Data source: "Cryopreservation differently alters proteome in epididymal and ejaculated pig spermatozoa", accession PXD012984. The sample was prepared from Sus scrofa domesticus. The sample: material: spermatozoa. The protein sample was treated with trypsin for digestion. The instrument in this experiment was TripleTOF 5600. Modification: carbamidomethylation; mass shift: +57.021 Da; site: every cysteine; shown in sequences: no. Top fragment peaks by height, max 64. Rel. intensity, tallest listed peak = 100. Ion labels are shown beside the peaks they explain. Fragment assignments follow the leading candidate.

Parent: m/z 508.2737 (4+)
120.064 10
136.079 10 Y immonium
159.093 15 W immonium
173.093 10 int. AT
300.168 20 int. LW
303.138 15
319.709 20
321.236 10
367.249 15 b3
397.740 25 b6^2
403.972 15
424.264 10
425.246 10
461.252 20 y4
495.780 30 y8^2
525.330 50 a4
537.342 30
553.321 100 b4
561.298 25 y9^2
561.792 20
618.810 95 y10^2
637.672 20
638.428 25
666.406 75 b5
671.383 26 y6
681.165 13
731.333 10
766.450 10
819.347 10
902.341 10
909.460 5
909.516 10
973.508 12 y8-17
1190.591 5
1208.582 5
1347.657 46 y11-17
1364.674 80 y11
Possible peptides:
#1 RPLWLQDMYRPLNATR: 99%
Mods: none
Precursor error: -1.1 ppm
Intensity explained: 71%
Backbone bonds with an ion: 8 of 15
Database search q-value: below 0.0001
Residues the ladder does not order: R1-L3, Y9-R10, P11-L12, N13-R16